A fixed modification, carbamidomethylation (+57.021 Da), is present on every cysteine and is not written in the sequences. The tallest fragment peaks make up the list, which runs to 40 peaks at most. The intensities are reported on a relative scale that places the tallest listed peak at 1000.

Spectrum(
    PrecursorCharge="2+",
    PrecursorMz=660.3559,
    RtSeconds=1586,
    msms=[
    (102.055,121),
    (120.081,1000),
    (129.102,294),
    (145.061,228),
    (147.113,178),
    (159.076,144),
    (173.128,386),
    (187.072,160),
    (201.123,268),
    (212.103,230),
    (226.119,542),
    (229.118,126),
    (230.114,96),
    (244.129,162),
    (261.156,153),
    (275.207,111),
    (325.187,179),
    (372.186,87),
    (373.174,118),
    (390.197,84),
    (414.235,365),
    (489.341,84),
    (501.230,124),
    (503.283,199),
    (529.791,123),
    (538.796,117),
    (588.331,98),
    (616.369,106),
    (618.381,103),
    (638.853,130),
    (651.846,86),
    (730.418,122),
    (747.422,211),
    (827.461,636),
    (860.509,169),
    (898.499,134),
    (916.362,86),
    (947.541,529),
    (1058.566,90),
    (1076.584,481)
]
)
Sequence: (carb)-TVESLEETLKK
Confidence: 99%
Next best: none
Modified residues: carbamylation on the N-terminus
Error: -0.6 ppm
Backbone bonds with an ion: 9 of 10
Observed mass: 1318.697 Da
Order not shown by the fragments: T8-L9
Matched peaks:
  102.055 immonium E
  129.102 y1-H2O
  145.061 b1
  147.113 y1
  226.119 b2-H2O
  244.129 b2
  275.207 y2
  373.174 b3
  489.341 y4
  529.791 y9-H2O++
  538.796 y9++
  588.331 y10++
  618.381 y5
  651.846 prec-NH3++
  747.422 y6
  860.509 y7
  947.541 y8
  1058.566 y9-H2O
  1076.584 y9

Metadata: In terms of species, the sample is from Homo sapiens. Fragmentation: HCD.